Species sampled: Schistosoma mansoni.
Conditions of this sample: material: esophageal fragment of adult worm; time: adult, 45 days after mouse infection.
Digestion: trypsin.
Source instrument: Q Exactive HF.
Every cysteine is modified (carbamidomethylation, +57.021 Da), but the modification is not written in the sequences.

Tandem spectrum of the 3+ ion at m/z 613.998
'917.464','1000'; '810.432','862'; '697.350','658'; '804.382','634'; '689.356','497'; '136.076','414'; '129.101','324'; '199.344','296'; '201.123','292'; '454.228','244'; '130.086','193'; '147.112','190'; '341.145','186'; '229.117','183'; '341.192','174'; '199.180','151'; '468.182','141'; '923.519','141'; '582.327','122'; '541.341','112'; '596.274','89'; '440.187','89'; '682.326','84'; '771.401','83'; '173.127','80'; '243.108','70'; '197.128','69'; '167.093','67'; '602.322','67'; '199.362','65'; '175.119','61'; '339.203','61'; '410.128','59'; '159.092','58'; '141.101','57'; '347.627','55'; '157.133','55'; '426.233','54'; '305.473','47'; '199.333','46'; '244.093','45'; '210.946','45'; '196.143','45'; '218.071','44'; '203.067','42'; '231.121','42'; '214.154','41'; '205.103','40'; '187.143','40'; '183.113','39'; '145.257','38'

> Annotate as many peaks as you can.
147.112 [y1], 602.322 [y5], 689.356 [y6], 804.382 [y7], 917.464 [y8], 229.117 [b2], 697.350 [b6], 810.432 [b7], 923.519 [b8], 129.101 [y1-H2O], 130.086 [y1-NH3], 339.203 [b3-H2O], 201.123 [a2], 203.067 [internal DS], 243.108 [internal NQ], 244.093 [internal EN], 341.145 [internal PEN], 454.228 [internal PENL]

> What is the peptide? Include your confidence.
DLKPENLLLDSNQNVK 99%

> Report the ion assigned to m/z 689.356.
m/z 689.356 is y6: the last 6 residues (SNQNVK), charge 1+.

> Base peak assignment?
The peak at m/z 917.464 is the ion y8, which here means the last 8 residues (LDSNQNVK), charge 1+.